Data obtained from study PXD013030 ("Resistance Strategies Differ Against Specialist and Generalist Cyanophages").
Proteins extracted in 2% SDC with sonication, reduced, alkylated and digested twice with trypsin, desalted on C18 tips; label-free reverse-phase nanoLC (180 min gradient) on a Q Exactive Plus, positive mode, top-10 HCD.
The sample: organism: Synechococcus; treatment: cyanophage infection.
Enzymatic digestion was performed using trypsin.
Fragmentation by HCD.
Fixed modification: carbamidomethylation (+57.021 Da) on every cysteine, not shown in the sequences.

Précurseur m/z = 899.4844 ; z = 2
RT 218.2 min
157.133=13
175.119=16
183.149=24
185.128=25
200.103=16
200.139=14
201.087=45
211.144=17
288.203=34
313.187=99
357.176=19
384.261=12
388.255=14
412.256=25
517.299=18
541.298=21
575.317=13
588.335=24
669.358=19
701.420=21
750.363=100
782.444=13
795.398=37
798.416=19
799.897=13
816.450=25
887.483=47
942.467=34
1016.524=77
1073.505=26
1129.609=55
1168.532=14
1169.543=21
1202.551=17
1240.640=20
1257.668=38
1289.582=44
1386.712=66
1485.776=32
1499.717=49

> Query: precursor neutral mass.
The m/z less the proton mass (1.00728), all multiplied by 2, is 1796.954 Da.

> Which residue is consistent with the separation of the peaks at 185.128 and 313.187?
They sit 128.059 apart, and that matches glutamine (Q) (residue mass 128.059).

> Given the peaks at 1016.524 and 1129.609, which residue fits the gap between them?
That is a gap of 113.085, so it matches leucine or isoleucine (L/I) (residue mass 113.084).

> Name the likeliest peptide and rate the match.
LAQVEQLEADLAEQLK
How sure: 0.99

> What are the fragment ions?
157.133 = a2; 185.128 = b2; 200.103 = int(AQ); 201.087 = int(EA); 313.187 = b3; 357.176 = int(QVE); 384.261 = a4; 388.255 = y3; 412.256 = b4; 517.299 = y4; 541.298 = b5; 588.335 = y5; 669.358 = b6; 701.420 = y6; 782.444 = b7; 798.416 = y14-H2O^2+; 816.450 = y7; 887.483 = y8; 1016.524 = y9; 1129.609 = y10; 1240.640 = y11-NH3; 1257.668 = y11; 1386.712 = y12; 1485.776 = y13

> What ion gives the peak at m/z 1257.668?
The ion y11 gives the peak at m/z 1257.668; it corresponds to the last 11 residues (QLEADLAEQLK), charge 1+.

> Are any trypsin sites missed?
Missed cleavages: none.